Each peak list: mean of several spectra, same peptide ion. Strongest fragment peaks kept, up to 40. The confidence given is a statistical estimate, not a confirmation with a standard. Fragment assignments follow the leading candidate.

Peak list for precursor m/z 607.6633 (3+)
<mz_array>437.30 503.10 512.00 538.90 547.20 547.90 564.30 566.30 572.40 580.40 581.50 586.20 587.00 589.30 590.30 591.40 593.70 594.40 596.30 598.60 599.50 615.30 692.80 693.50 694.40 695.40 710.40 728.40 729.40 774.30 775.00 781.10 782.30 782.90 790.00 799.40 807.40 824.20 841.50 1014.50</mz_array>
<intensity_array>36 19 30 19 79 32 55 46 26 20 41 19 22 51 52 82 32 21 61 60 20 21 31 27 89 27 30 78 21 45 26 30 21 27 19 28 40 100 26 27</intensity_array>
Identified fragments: 437.30 y3 | 566.30 y4 | 694.40 y5 | 807.40 y6 | 512.00 y8^2 | 547.20 y9^2 | 790.00 y14^2 | 615.30 b6 | 728.40 b7 | 799.40 b8 | 1014.50 b10 | 564.30 b11^2 | 692.80 b13^2 | 774.30 b14^2 | 824.20 b15^2 | 781.10 y14-H2O^2 | 710.40 b7-H2O | 695.40 y5 13C | 729.40 b7 13C
Best candidate: LEATSLIASQIQEYVR
Posterior probability: 99%
Elemental formula: C80H133N21O27
Calculated mass: 1819.9680 Da
From protein: Urease (ure1, O00084)
Location: 31-46
Stretches of unproven order: L1-E2, A3-L6, S9-Q10

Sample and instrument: The origin of the sample is Schizosaccharomyces pombe. Fragmentation type: CID. Low-resolution MS/MS; allow 0.5 m/z on fragment masses.